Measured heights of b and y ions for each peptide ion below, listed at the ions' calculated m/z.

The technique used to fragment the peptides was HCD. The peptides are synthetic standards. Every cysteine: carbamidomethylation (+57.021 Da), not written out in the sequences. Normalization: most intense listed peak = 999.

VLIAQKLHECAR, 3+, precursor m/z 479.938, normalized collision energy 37
  175.12:200 = y1
  213.16:370 = b2
  246.16:40 = y2
  336.65:170 = y5^2
  393.19:50 = y6^2
  406.19:230 = y3
  457.24:220 = y7^2
  521.27:60 = y8^2
  535.23:390 = y4
  556.79:380 = y9^2
  613.33:190 = y10^2
  669.87:50 = y11^2
  672.29:999 = y5
  785.37:769 = y6
  913.47:330 = y7
  1041.53:70 = y8
  1112.56:90 = y9

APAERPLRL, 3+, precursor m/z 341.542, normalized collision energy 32
  132.10:10 = y1
  169.10:60 = b2
  249.67:20 = y4^2
  288.20:20 = y2
  327.72:80 = y5^2
  392.25:110 = y6^2
  401.29:20 = y3
  427.76:999 = y7^2
  476.29:260 = y8^2
  498.34:200 = y4

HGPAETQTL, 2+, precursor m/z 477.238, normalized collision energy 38
  132.10:470 = y1
  195.09:490 = b2
  233.15:549 = y2
  246.61:30 = b5^2
  292.14:50 = b3
  297.14:70 = b6^2
  363.18:669 = b4
  492.22:999 = b5
  593.27:330 = b6
  721.33:260 = b7
  822.37:30 = b8

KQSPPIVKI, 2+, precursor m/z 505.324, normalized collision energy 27
  132.10:41 = y1
  257.16:82 = b2
  260.20:534 = y2
  269.65:41 = b5^2
  333.73:27 = y6^2
  344.19:96 = b3
  359.27:110 = y3
  439.78:27 = b8^2
  441.25:27 = b4
  569.40:55 = y5
  651.38:397 = b6
  666.45:274 = y6
  750.45:999 = b7
  753.49:465 = y7
  878.55:27 = b8
  881.55:233 = y8

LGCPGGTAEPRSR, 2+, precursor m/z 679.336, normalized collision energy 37
  171.11:100 = b2
  175.12:190 = y1
  262.15:90 = y2
  331.14:290 = b3
  437.23:40 = y8^2
  465.74:60 = y9^2
  514.27:999 = y10^2
  515.30:579 = y4
  594.28:280 = y11^2
  622.79:230 = y12^2
  644.35:50 = y5
  816.43:50 = y7
  873.45:80 = y8
  930.48:140 = y9
  1027.53:370 = y10

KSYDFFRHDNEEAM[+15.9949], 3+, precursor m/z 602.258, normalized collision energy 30
  166.05:999 = y1
  216.13:30 = b2
  237.09:390 = y2
  366.13:40 = y3
  379.20:10 = b3
  472.73:10 = b7^2
  494.22:80 = b4
  541.26:30 = b8^2
  598.78:80 = b9^2
  641.29:10 = b5
  655.80:120 = b10^2
  656.27:100 = y10^2
  720.32:250 = b11^2
  784.84:549 = b12^2
  788.36:20 = b6
  795.32:10 = y12^2
  820.36:480 = b13^2
  838.84:60 = y13^2
  944.46:20 = b7
  1196.55:20 = b9
  1311.54:10 = y10

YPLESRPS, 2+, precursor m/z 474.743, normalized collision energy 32
  203.10:60 = y2
  261.12:100 = b2
  359.20:20 = y3
  374.21:20 = b3
  393.21:869 = y7^2
  446.24:320 = y4
  503.25:10 = b4
  575.28:789 = y5
  688.36:999 = y6
  746.38:10 = b6
  785.42:370 = y7

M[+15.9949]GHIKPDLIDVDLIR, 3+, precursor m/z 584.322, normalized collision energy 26
  342.12:53 = b3
  398.19:158 = b7^2
  401.29:158 = y3
  454.74:421 = b8^2
  455.21:53 = b4
  511.28:368 = b9^2
  516.31:421 = y4
  568.79:421 = b10^2
  583.30:53 = b5
  584.83:105 = y10^2
  615.38:315 = y5
  618.33:105 = b11^2
  648.88:53 = y11^2
  675.84:105 = b12^2
  705.42:105 = y12^2
  730.41:999 = y6
  773.95:53 = y13^2
  843.49:210 = y7
  908.47:158 = b8
  956.58:53 = y8

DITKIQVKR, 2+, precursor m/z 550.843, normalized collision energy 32
  175.12:490 = y1
  229.12:310 = b2
  303.21:80 = y2
  330.17:130 = b3
  386.26:260 = y6^2
  402.28:80 = y3
  436.79:889 = y7^2
  458.26:70 = b4
  493.33:180 = y8^2
  530.34:599 = y4
  571.34:150 = b5
  643.42:999 = y5
  699.40:50 = b6
  771.52:460 = y6
  798.47:60 = b7
  872.57:719 = y7

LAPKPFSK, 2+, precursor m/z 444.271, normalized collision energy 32
  147.11:120 = y1
  185.13:250 = b2
  234.14:140 = y2
  303.68:10 = y5^2
  352.21:699 = y6^2
  381.21:30 = y3
  387.73:180 = y7^2
  478.27:999 = y4
  606.36:120 = y5
  703.41:589 = y6
  774.45:70 = y7

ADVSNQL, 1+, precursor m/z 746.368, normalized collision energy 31
  260.16:740 = y2
  286.14:999 = b3
  373.17:666 = b4
  374.20:444 = y3
  487.21:839 = b5
  615.27:876 = b6